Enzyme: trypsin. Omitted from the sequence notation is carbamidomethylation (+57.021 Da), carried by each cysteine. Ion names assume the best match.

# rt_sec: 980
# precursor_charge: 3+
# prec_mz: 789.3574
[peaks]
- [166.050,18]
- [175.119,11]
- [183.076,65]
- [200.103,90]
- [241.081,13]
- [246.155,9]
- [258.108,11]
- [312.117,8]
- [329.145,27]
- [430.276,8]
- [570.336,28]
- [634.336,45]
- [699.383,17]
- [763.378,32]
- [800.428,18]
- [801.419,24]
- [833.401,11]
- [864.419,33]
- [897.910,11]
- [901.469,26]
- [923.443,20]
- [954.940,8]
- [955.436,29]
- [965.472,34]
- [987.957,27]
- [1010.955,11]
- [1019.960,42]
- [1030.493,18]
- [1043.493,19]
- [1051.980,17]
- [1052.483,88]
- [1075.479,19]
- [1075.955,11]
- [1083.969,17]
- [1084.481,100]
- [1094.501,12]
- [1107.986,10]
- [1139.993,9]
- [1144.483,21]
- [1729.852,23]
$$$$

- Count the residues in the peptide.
  It contains 21 residues.

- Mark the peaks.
  y(1) +R 175.12; y(2) +A 246.16; y(4) +AL 430.28; y(6) +GM(ox) 634.34; y(7) +Q(deam) 763.38; y(8) +T 864.42; y(9) +T 965.47; y(10) +E 1094.50; y(17) 2+ 954.94; y(19) 2+ +EE 1083.97; b(2) +AQ 200.10; b(3) +E 329.15; b(10) 1144.48; y(6)-CH4SO 570.34; y(8)-CH4SO 800.43; y(9)-CH4SO 901.47; y(16)-CH4SO 1729.85; y(18)-NH3 2+ 1010.96; y(19)-CH4SO 2+ 1051.98; y(19)-NH3 2+ 1075.48; b(2)-NH3 183.08; b(3)-NH3 312.12; int(QE) 258.11

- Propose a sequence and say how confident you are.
    AQEEDETRGQQETTQ(deam)GM(ox)ALAR (99%)

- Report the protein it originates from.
  BTB domain-containing protein (SMACR_07310, A0A8S8ZHR1), residues 239 to 259.

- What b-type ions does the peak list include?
  b2, b3 and b10.